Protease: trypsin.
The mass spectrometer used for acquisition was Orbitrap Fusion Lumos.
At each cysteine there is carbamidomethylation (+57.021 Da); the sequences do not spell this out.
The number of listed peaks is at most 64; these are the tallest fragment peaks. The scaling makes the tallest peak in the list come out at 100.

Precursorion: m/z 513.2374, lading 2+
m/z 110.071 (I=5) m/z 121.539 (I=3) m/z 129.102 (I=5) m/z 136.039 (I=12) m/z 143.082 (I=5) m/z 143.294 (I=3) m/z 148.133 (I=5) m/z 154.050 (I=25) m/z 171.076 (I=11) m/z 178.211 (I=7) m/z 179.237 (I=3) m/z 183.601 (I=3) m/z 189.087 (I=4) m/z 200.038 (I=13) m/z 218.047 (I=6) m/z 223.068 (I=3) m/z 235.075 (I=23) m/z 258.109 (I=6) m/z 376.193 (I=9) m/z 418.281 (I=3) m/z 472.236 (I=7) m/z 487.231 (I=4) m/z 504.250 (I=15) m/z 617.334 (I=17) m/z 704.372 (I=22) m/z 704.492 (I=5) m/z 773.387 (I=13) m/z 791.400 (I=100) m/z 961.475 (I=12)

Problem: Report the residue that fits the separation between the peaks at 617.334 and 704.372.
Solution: Gap of 87.038 observed, consistent with residue mass 87.032 for serine (S).

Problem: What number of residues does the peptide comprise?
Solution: It has 9 residues.

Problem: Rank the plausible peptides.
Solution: SM[Oxidation]SSLQNSR
Posterior probability: 0.99
Other contenders: n/a

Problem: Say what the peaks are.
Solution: 376.193 (y3) | 504.250 (y4) | 617.334 (y5) | 704.372 (y6) | 791.400 (y7) | 235.075 (b2) | 487.231 (y4-NH3) | 773.387 (y7-H2O) | 171.076 (b2-CH4SO) | 258.109 (b3-CH4SO)

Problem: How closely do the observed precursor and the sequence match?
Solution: Taking 513.2377 as the calculated m/z, the error equals -0.5 ppm.